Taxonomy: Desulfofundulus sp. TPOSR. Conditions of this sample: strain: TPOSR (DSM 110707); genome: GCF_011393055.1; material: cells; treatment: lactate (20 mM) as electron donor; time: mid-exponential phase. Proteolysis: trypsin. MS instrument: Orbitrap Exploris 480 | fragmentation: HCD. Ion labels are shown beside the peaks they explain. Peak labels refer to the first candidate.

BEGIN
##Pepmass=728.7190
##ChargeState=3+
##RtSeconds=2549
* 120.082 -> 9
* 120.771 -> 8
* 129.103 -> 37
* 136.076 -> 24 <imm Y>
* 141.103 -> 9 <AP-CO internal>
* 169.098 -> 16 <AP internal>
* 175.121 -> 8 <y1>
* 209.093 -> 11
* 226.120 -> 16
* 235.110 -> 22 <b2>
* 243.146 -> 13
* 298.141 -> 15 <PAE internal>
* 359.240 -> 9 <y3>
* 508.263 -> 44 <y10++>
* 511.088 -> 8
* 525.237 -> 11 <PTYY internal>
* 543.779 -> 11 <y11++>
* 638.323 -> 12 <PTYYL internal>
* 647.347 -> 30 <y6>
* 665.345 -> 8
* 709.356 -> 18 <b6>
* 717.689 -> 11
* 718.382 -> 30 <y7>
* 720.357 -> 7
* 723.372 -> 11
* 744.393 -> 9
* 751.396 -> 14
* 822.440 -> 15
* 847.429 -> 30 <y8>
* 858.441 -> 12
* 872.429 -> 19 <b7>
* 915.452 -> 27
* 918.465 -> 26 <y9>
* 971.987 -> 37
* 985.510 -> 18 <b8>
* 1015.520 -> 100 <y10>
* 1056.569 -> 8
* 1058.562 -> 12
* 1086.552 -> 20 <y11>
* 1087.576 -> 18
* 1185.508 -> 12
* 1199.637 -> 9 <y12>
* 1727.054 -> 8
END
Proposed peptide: YALPTYYLIAPAEASSNLAR [99%]
Mods: none; Elemental formula: C101H154N24O30; Theoretical neutral mass: 2183.1263 Da; Share of listed intensity explained: 61%; Backbone bonds with an ion: 12 of 19; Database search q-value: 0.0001